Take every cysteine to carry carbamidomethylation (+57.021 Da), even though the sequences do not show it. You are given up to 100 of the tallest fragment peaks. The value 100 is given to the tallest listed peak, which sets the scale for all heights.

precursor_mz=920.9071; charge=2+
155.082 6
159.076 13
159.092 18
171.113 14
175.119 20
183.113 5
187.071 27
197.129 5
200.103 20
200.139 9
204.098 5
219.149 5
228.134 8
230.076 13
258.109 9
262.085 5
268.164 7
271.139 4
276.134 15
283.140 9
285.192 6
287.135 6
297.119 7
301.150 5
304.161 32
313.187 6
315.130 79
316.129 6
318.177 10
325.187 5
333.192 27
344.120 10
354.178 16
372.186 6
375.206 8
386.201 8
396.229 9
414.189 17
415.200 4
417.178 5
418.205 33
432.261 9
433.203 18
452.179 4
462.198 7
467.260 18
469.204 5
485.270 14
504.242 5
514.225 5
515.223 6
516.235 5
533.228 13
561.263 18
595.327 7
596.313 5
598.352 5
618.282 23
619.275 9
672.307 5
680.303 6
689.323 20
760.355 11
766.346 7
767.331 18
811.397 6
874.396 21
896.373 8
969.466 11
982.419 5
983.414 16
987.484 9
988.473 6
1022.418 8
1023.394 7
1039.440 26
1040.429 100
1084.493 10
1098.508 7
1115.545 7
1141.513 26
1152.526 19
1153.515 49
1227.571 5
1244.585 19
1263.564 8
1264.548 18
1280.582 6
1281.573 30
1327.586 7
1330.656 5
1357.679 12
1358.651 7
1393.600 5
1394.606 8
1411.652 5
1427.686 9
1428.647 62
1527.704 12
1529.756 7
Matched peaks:
* 159.092 = imm(W)
* 171.113 = b2
* 333.192 = y2
* 432.261 = y3
* 514.225 = b5
* 595.327 = y4
* 811.397 = y6
* 969.466 = y8
* 1084.493 = y9
* 1141.513 = y10
* 1327.586 = y11
Best candidate: AVNDNWGN[+0.9840]GTSEYVWK, probable, 90%
Modifications: deamidation on N8; Molecular formula: C82H113N21O28; Calculated monoisotopic mass: 1839.8064 Da; Precursor mass error: -3.7 ppm; Share of listed intensity explained: 11%; Bonds covered: 9 of 15; Source protein: Outer membrane protein or related peptidoglycan-associated (Lipo)protein (ompA, Q1LQH8); Observed mass: 1839.800 Da; Order not fixed by the main ion series: A1-V2, N3-N5, G9-T10, S11-E12, W15-K16

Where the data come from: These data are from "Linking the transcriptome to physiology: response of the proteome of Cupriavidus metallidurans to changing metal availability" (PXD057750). The sample under study is from Cupriavidus metallidurans CH34. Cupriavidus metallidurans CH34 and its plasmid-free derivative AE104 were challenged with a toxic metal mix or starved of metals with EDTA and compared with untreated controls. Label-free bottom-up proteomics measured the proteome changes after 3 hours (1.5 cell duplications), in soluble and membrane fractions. Sample details: medium: Tris-buffered mineral salt medium with sodium gluconate. The enzyme used for digestion was trypsin. Acquisition: HCD on Orbitrap Exploris 480.